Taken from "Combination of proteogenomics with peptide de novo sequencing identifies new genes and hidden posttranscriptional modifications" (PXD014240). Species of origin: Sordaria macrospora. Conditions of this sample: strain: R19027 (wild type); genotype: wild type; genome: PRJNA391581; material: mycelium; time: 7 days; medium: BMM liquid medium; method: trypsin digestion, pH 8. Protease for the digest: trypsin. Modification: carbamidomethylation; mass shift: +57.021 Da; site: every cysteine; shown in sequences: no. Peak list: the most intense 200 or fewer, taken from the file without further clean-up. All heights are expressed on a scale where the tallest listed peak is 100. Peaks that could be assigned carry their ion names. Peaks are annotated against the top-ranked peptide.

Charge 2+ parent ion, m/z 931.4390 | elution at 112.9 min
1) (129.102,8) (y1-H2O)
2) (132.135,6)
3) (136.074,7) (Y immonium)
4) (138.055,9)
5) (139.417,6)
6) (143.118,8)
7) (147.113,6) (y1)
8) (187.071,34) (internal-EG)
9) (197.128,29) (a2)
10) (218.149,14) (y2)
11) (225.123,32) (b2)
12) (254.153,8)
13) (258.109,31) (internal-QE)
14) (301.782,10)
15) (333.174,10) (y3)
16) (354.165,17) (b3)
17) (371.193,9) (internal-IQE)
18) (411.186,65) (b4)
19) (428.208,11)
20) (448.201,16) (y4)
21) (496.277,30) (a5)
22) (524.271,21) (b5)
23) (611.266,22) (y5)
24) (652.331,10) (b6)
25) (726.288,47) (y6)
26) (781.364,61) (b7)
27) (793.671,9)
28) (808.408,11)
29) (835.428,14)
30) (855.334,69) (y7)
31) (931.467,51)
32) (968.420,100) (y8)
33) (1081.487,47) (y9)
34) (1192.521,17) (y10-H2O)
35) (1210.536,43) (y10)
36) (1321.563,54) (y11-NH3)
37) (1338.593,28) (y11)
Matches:
- [-18.0106]-EIEGIQELLEDYDDAK: 0.75
Precursor neutral mass: 1860.863 Da